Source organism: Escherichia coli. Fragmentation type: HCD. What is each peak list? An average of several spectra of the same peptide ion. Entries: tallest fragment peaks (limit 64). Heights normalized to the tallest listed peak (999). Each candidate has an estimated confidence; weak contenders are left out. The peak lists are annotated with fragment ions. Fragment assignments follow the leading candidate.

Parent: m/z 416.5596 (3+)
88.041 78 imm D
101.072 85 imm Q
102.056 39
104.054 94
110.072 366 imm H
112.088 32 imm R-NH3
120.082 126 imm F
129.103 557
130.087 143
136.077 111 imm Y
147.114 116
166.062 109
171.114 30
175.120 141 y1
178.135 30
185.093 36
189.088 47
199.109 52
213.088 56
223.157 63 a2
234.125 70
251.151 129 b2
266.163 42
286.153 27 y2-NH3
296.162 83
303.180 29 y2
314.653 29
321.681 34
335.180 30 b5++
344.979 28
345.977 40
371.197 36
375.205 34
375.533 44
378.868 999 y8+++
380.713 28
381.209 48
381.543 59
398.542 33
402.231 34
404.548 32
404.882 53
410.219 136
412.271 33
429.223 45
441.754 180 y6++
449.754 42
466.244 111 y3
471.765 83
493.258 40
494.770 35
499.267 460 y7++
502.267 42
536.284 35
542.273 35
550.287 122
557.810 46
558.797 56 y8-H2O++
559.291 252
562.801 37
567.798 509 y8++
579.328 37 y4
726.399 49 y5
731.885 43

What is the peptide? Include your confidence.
{"LHDRFLYQR": "very high, 99%"}